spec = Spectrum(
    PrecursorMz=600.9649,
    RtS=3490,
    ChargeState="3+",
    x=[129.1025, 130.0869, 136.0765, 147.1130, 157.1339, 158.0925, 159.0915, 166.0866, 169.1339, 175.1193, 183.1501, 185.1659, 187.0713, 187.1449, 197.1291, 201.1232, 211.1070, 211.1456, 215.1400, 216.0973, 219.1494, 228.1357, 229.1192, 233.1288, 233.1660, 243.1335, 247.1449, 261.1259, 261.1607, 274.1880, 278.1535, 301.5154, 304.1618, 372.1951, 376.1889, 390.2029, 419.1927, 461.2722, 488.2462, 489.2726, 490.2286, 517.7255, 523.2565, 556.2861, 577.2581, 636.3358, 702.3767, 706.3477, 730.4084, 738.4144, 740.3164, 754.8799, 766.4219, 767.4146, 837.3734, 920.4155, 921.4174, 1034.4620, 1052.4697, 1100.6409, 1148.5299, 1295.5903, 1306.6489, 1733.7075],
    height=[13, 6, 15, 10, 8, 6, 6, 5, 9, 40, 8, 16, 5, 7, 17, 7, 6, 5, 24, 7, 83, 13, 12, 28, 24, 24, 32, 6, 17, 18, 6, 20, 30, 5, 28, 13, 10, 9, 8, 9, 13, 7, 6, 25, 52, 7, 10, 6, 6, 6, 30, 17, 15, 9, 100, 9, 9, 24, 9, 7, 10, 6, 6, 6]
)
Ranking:
1. FVEIFLNTPYSGEER: 0.99
PTMs: none
Chemical formula: C83H121N19O26
Calculated mass: 1799.8730 Da
Error: -0.1 ppm
Share of listed intensity explained: 71%
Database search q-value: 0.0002
Protein match: Ribose-5-phosphate isomerase B (OGH68_11975, A0ABY6I576)
Protein positions: 120-134
Species: Streptomyces peucetius
Assigned peaks: 837.3734 y_7; 219.1494 a_2; 577.2581 y_5; 175.1193 y_1; 247.1449 b_2; 740.3164 y_6; 304.1618 y_2; 376.1889 b_3; 233.1288 internal PY-CO; 1034.4620 y_9-H2O; 215.1400 internal EI-CO; 233.1660 internal IF-CO; 243.1335 internal EI; 261.1607 internal IF; 136.0765 Imm-Y; 490.2286 y_4; 228.1357 internal LN; 390.2029 internal EIF; 229.1192 internal VE; 1148.5299 y_10-NH3; 419.1927 y_7^2; 921.4174 y_8-H2O iso1; 920.4155 y_8-H2O; 489.2726 b_4; 1052.4697 y_9; 517.7255 y_9-H2O^2; 216.0973 internal NT; 201.1232 internal VE-CO; 636.3358 b_5; 158.0925 y_1-NH3; 211.1070 internal VE-H2O; 1295.5903 y_11-NH3; 261.1259 internal PY; 187.0713 internal GE; 372.1951 internal EIF-H2O

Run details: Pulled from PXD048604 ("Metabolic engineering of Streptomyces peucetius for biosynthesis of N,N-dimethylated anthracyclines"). Sampled organism(s): Streptomyces peucetius subsp. caesius. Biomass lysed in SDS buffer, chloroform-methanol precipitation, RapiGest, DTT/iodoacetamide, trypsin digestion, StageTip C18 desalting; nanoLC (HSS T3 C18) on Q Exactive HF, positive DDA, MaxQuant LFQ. Digest: trypsin. Measured on Q Exactive HF (HCD).